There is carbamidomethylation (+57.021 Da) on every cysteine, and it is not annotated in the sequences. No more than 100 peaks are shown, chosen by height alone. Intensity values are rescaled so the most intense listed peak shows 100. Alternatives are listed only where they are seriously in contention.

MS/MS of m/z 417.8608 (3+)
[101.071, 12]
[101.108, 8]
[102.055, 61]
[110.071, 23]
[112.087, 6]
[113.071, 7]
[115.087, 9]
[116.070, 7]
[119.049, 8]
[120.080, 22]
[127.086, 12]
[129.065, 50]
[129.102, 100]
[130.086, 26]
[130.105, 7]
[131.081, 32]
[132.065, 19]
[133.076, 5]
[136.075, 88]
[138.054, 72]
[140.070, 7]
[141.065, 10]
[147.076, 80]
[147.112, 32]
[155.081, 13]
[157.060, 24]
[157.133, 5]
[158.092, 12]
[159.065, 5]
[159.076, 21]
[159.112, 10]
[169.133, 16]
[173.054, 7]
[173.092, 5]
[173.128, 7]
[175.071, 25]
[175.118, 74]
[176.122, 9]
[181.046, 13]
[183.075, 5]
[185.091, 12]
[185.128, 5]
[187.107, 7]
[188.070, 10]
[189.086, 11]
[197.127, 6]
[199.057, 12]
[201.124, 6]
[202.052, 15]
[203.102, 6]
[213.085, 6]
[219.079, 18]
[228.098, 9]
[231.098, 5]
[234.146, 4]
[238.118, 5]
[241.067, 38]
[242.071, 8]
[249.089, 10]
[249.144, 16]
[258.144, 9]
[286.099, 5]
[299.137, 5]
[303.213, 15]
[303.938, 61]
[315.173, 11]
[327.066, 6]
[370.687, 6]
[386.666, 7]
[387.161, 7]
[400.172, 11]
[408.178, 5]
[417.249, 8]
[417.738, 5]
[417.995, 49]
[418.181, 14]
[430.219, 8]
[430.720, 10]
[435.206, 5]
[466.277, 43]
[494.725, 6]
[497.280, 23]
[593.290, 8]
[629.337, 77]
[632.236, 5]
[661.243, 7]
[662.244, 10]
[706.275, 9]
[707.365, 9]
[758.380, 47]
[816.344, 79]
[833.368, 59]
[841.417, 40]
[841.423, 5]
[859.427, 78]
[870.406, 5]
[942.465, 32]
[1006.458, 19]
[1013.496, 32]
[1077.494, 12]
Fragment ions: -
Sequence: unknown
Precursor neutral mass: 1250.561 Da

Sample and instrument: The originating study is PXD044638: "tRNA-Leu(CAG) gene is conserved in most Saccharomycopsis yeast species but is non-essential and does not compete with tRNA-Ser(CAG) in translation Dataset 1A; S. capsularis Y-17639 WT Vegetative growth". Source organism: Saccharomycopsis capsularis. Conditions of this sample: strain: NRRL Y-17639; genotype: wild type; material: cells; medium: YPD agar; time: vegetative growth, 3 days. Digestion was done with trypsin. Instrument used: Q Exactive. The software merged each recognised isotope cluster into one peak at charge 1.